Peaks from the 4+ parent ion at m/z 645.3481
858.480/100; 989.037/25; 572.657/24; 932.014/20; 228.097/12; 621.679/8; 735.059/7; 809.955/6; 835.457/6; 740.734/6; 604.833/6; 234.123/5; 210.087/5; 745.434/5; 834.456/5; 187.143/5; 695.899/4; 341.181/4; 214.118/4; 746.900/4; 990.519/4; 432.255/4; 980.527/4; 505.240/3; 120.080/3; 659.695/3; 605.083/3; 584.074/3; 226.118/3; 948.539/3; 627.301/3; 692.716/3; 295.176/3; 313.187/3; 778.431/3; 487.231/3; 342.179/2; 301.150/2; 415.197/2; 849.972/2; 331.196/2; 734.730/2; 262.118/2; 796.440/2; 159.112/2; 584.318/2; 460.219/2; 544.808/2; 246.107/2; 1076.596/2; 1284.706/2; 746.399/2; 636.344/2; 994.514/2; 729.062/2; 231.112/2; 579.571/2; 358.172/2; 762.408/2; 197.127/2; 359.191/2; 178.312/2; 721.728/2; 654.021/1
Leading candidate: GSTIGSVNFPEVNLRPILHDGTVR [90%]
Modifications: none
Molecular formula: C113H184N34O35
Precursor mass error: -1.2 ppm
Share of listed intensity explained: 72%
Order taken from the database: G1-T3, N13-D20, G21-R24
Peak annotations: 432.255 y4, 695.899 y12^2, 745.434 y13^2, 809.955 y14^2, 858.480 y15^2, 572.657 y15^3, 932.014 y16^2, 621.679 y16^3, 989.037 y17^2, 659.695 y17^3, 692.716 y18^3, 721.728 y19^3, 740.734 y20^3, 778.431 y21^3, 584.074 y21^4, 246.107 b3, 359.191 b4, 849.972 y15-17^2, 980.527 y17-17^2, 228.097 b3-18, 341.181 b4-18, 331.196 a4, 214.118 internal VN, 234.123 internal NF-28, 262.118 internal NF, 301.150 internal SVN, 358.172 internal GSVN, 120.080 imm(F)

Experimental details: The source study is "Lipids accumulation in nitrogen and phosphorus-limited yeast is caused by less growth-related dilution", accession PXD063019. Species listed for the study: Yarrowia lipolytica and Rhodotorula toruloides. Proteins were cut into peptides with trypsin. Tandem mass spectra were obtained by HCD.